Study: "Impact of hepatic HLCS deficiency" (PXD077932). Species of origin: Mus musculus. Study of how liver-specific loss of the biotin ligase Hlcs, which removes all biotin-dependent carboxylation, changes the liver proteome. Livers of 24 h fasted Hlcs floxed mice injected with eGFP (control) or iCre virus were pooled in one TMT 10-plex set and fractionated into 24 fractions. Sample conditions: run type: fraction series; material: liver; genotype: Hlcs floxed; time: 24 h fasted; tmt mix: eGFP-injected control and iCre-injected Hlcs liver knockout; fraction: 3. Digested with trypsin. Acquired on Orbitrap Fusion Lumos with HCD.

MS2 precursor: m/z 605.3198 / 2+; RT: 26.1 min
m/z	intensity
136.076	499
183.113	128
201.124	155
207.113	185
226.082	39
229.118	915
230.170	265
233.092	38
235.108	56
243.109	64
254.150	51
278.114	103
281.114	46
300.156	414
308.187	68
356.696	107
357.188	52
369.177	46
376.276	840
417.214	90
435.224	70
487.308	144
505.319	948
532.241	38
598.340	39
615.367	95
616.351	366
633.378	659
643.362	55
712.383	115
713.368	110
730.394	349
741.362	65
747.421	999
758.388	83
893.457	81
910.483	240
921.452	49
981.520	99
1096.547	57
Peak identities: y1 376.276; y2 505.319; y3 633.378; y4 747.421; y5 910.483; y6 981.520; y7 1096.547; b2 229.118; b3 300.156; y2-H2O 487.308; y3-H2O 615.367; y3-NH3 616.351; y4-NH3 730.394; y5-NH3 893.457; a2 201.124; internal AY-CO 207.113; internal AY 235.108; internal NQ 243.109; internal YN 278.114; immonium Y 136.076; whole tag 230.170
Match: LDAYNQEK(+229.16) 99%
Molecular formula: C50[13C]4H85N12[15N]O18
Calculated mass: 1208.6240 Da
Precursor mass error: +0.9 ppm
Intensity explained: 85%
Protein's organism: Mus musculus